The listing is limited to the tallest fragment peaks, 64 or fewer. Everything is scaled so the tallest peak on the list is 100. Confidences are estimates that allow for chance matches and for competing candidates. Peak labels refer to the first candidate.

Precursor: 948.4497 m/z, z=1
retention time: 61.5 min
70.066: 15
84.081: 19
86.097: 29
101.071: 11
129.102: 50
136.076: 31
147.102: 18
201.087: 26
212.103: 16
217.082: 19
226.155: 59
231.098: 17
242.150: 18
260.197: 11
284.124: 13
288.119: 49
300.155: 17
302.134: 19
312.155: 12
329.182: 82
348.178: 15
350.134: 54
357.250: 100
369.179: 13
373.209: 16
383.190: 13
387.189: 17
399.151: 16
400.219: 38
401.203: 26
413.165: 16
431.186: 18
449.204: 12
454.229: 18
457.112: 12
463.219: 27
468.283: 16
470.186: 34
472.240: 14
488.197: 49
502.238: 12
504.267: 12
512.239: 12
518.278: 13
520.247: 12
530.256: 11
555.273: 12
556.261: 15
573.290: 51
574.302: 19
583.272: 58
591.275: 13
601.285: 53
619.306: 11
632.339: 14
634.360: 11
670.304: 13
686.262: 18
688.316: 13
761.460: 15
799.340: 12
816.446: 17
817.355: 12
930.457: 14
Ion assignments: {"348.178": "y3", "518.278": "y5", "201.087": "b2", "302.134": "b3", "431.186": "b4", "488.197": "b5", "601.285": "b6", "688.316": "b7", "817.355": "b8", "413.165": "b4-H2O", "470.186": "b5-H2O", "583.272": "b6-H2O", "670.304": "b7-H2O", "799.340": "b8-H2O", "573.290": "a6", "930.457": "precursor-H2O", "288.119": "TEG internal", "300.155": "EGI internal", "387.189": "EGIS internal", "401.203": "TEGI internal", "86.097": "immonium L/I"}
Putative peptide: AETEGISEL
Reliability: 99%
Elemental formula: C39H65N9O18
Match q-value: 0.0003
Organism: Homo sapiens
Neutral mass: 947.442 Da

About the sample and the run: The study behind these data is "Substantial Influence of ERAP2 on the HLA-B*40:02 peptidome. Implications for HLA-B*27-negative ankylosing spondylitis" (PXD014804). Material from Homo sapiens was analysed. Recorded for this sample: strain: HMy2.C1R transfected with HLA-B*40:02; material: B lymphoblastoid cells; extract: HLA class I-bound peptides (W6/32 immunoaffinity, acid elution). The experiment did not involve protease digestion of the sample. Instrument and fragmentation method: Q Exactive, HCD.